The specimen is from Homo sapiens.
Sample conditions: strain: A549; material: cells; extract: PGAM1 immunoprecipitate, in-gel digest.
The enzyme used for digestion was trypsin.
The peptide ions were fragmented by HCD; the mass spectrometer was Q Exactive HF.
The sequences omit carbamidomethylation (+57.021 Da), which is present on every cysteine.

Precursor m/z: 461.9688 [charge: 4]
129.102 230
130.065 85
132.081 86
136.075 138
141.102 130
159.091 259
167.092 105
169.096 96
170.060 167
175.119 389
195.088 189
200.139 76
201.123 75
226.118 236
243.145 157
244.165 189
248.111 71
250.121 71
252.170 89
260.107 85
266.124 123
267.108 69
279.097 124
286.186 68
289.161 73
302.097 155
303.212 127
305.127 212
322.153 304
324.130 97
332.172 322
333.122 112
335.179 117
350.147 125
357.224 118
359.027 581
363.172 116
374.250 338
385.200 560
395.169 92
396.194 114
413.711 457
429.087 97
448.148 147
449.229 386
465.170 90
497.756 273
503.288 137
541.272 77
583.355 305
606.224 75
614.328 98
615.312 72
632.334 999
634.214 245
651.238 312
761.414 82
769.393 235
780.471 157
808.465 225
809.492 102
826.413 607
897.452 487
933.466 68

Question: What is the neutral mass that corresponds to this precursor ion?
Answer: By the relation M = (m/z − 1.00728) × 4, M is 1843.846 Da.

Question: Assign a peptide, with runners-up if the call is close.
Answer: WYDADLSPAGHEEAKR [high, 99%]

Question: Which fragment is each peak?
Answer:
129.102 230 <?>
130.065 85 <?>
132.081 86 <?>
136.075 138 <Y immonium>
141.102 130 <internal PA-CO>
159.091 259 <W immonium>
167.092 105 <internal GH-CO>
169.096 96 <internal PA>
170.060 167 <?>
175.119 389 <y1>
195.088 189 <internal GH>
200.139 76 <internal AK>
201.123 75 <internal LS>
226.118 236 <internal PAG>
243.145 157 <y4-H2O++>
244.165 189 <?>
248.111 71 <?>
250.121 71 <?>
252.170 89 <?>
260.107 85 <?>
266.124 123 <internal AGH>
267.108 69 <internal HE>
279.097 124 <internal YD>
286.186 68 <y2-NH3>
289.161 73 <?>
302.097 155 <internal DAD>
303.212 127 <y2>
305.127 212 <?>
322.153 304 <a2>
324.130 97 <internal GHE>
332.172 322 <y9+++>
333.122 112 <?>
335.179 117 <?>
350.147 125 <b2>
357.224 118 <y3-NH3>
359.027 581 <?>
363.172 116 <?>
374.250 338 <y3>
385.200 560 <y6++>
395.169 92 <internal AGHE>
396.194 114 <?>
413.711 457 <y7++>
429.087 97 <?>
448.148 147 <?>
449.229 386 <y8++>
465.170 90 <?>
497.756 273 <y9++>
503.288 137 <y4>
541.272 77 <y10++>
583.355 305 <?>
606.224 75 <?>
614.328 98 <y5-H2O>
615.312 72 <y5-NH3>
632.334 999 <y5>
634.214 245 <?>
651.238 312 <b5>
761.414 82 <?>
769.393 235 <y6>
780.471 157 <?>
808.465 225 <?>
809.492 102 <?>
826.413 607 <y7>
897.452 487 <y8>
933.466 68 <?>

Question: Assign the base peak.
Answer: Identity of m/z 632.334: y5 - the last 5 residues (EEAKR), charge 1+.

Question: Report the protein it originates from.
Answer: Probable phosphoglycerate mutase 4 (PGAM4, Q8N0Y7), residues 25 to 40; it is shared, with other genes numbering 1.